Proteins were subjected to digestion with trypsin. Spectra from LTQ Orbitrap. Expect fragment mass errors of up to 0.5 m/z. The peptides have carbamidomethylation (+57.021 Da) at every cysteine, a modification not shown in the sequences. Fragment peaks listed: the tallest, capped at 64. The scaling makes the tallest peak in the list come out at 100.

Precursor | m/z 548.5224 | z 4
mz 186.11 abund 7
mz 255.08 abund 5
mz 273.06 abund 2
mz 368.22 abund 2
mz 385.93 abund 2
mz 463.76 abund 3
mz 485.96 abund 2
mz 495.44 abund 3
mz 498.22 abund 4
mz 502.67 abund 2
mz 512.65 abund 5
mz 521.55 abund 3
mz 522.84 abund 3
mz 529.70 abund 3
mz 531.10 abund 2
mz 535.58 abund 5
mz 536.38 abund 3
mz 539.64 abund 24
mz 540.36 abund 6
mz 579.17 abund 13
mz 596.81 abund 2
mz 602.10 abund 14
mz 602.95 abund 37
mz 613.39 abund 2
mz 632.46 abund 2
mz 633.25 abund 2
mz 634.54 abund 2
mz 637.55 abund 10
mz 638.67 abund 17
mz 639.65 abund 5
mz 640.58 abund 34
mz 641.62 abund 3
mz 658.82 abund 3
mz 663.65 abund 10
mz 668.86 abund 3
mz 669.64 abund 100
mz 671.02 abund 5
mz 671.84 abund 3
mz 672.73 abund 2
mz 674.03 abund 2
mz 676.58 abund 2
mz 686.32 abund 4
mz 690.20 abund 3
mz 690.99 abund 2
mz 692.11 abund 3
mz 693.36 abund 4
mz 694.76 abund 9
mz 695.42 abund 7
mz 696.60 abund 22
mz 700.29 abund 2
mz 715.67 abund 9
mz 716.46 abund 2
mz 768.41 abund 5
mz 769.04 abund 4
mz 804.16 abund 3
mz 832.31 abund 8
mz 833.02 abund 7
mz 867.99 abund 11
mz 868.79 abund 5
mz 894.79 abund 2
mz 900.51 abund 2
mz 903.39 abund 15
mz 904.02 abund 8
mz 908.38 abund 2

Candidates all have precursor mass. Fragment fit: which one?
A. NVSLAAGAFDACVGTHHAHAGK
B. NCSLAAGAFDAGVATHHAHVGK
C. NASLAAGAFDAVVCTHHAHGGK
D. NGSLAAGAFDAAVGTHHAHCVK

C, namely NASLAAGAFDAVVCTHHAHGGK.

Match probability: 99%
Interpreted peaks: 255.08: b_3-H2O, 368.22: b_4-H2O, 579.17: y_17+++, 602.10: y_11++, 602.95: y_18+++, 637.55: y_12++, 640.58: y_19+++, 663.65: b_20+++ or y_20-H2O+++, 669.64: y_20+++, 694.76: y_13++, 768.41: y_14++, 832.31: y_16++, 867.99: y_17++, 903.39: y_18++